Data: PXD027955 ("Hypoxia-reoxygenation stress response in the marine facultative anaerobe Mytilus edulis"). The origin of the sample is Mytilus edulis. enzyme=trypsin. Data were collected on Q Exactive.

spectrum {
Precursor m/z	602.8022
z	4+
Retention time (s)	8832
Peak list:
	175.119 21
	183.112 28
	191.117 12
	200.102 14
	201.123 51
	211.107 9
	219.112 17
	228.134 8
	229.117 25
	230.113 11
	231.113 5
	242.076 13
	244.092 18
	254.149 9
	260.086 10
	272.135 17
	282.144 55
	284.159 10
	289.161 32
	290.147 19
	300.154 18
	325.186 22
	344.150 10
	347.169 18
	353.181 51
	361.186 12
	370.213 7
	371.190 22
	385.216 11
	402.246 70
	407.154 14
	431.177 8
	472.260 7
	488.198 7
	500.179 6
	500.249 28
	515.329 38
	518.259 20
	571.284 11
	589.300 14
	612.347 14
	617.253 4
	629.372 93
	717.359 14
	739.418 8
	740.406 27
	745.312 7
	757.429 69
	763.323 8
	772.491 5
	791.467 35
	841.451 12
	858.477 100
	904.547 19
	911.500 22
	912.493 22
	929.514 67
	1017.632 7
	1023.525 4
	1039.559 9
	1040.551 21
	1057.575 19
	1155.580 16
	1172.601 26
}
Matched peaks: 858.477 y7, 629.372 y5, 402.246 y3, 757.429 y6, 929.514 y8, 282.144 b3-H2O, 201.123 a2, 353.181 b4-H2O, 515.329 y4, 289.161 y2, 500.249 b5-H2O, 740.406 y6-NH3, 1172.601 y10, 229.117 b2, 912.493 y8-NH3, 371.190 b4, 911.500 y8-H2O, 1040.551 y9-NH3, 175.119 y1, 518.259 b5, 290.147 int. AAF, 1057.575 y9, 300.154 b3, 244.092 int. DQ, 347.169 int. FAQ, 219.112 int. AF, 272.135 y2-NH3, 1155.580 y10-NH3, 612.347 y5-NH3, 407.154 int. FGSD, 589.300 b6, 200.102 int. AQ, 717.359 b7, 242.076 int. GSD-H2O, 841.451 y7-NH3, 361.186 int. AAFA, 191.117 int. AF-CO, 571.284 b6-H2O, 385.216 y3-NH3, 230.113 int. TQ, 260.086 int. GSD, 211.107 b2-H2O, 1039.559 y9-H2O, 431.177 int. SDLD, 228.134 int. NL
First choice: EVAAFAQFGSDLDQATQNLLNR
Reliability: very strong, 99%
Lower-ranked matches: none
Elemental formula: C104H162N30O36
Calculated monoisotopic mass: 2407.1768 Da
Share of listed intensity explained: 85%
Bonds covered: 16 of 21
Observed mass: 2407.180 Da
Order not fixed by the main ion series: E1-V2, F8-L12